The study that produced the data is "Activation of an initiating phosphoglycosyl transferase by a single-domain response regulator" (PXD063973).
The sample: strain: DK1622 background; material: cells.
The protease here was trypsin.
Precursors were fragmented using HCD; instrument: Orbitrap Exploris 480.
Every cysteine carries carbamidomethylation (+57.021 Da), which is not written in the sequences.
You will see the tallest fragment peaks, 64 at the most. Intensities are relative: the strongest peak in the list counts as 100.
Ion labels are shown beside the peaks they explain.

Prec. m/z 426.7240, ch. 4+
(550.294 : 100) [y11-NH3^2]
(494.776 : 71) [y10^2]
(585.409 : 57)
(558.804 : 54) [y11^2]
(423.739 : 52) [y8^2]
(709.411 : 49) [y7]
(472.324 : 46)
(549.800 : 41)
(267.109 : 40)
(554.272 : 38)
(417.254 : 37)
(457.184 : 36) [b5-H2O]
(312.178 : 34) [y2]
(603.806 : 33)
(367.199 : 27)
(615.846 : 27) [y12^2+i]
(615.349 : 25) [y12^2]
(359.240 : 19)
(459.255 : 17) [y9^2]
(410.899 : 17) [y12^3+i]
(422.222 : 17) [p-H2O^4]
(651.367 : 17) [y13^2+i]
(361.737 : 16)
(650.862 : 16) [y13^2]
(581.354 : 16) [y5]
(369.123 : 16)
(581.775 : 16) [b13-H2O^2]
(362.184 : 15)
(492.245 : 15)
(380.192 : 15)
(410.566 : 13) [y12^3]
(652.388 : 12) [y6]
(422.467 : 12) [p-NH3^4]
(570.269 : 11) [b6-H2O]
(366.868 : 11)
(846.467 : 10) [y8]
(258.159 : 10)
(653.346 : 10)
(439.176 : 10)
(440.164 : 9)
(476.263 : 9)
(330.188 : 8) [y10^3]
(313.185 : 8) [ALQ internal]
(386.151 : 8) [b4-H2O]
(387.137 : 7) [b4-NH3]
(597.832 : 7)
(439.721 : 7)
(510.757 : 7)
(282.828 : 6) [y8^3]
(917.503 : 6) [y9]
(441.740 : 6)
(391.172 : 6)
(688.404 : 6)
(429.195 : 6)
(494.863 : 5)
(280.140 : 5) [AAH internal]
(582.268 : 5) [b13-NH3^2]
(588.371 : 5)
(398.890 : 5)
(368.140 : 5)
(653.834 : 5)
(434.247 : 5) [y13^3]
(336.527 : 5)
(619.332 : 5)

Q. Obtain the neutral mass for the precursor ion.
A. 1702.867 Da, which is the difference m/z − 1.00728 multiplied by 4.

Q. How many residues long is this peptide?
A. Residues: 17.

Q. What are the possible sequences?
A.
#1 QMGSALQAAHGAGVIHR | 99%
Another precursor seems to contribute: EHILLAR, charge 2, m/z 426.26; its peaks: 267.109 b2; 359.240 y3; 380.192 b3; 472.324 y4; 585.409 y5